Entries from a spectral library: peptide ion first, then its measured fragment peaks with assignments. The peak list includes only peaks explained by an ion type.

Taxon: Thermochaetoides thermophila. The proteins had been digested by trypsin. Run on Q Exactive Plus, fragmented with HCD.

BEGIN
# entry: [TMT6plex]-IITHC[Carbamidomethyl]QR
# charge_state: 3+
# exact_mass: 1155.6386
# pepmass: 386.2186
m/e, Relative intensity, ion
110.07, 100.0, immonium H
112.09, 4.7, immonium R-NH3
133.04, 8.1, immonium C(cam)
158.09, 4.1, y1-NH3
175.12, 23.0, y1
230.17, 38.4, whole tag
239.11, 2.8, int TH
286.15, 6.2, y2-NH3
289.10, 8.1, int C[Carbamidomethyl]Q
298.10, 5.9, int HC[Carbamidomethyl]
300.64, 17.8, y4++
303.18, 16.6, y2
315.26, 31.3, a1
343.25, 81.6, b1
347.72, 2.2, b4++
351.16, 3.5, y5++
428.34, 7.2, a2
446.18, 10.4, y3-NH3
456.34, 56.4, b2
463.21, 87.3, y3
529.39, 6.6, a3
539.37, 21.9, b3-H2O
557.38, 37.7, b3
583.24, 4.6, y4-NH3
600.27, 34.5, y4
683.30, 2.5, y5-H2O
684.29, 2.5, y5-NH3
694.44, 2.8, b4
701.31, 15.8, y5
814.40, 8.3, y6
END
Probability: 99%